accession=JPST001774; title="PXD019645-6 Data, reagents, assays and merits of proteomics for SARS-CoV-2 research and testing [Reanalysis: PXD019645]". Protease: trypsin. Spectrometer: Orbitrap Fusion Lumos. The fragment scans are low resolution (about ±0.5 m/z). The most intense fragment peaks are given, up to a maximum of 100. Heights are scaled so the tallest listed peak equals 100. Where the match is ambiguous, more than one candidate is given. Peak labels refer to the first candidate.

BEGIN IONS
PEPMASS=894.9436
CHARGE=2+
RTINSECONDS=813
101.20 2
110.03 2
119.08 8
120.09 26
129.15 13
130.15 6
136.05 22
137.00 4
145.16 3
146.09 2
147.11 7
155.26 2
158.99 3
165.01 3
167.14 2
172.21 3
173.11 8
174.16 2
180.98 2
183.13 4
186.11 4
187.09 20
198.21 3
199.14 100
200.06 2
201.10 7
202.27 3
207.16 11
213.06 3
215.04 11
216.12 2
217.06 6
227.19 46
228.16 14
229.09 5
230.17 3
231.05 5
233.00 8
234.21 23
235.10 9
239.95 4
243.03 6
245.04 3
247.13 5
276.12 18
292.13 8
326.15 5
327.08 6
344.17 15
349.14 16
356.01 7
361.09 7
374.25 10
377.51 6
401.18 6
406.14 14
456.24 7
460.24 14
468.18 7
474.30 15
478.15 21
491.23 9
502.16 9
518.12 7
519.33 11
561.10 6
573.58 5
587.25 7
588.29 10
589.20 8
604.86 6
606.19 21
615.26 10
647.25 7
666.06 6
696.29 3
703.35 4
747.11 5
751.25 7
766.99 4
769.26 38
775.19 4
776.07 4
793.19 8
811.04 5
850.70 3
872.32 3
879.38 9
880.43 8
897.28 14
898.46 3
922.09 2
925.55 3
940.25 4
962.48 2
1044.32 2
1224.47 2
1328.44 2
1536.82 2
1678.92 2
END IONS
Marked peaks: 147.11 (y1), 234.21 (y2), 349.14 (y3), 478.15 (y4), 606.19 (y5), 769.26 (y6), 897.28 (y7), 227.19 (b2), 374.25 (b3), 518.12 (b5), 129.15 (y1-18), 217.06 (y2-17), 460.24 (y4-18), 588.29 (y5-18), 751.25 (y6-18), 879.38 (y7-18), 615.26 (b6-17), 199.14 (a2), 120.09 (Imm-F), 136.05 (Imm-Y), 898.46 (y7+i)
Best candidate: IIFSGNLFQYQEDSK (prob. 99%)
Chemical formula: C82H121N19O26
Calculated mass: 1787.8730 Da
Error: -0.2 ppm
Cleavages seen: 10 of 14
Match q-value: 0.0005
Precursor neutral mass: 1787.873 Da
Order taken from the database: S4-G5, N6-F8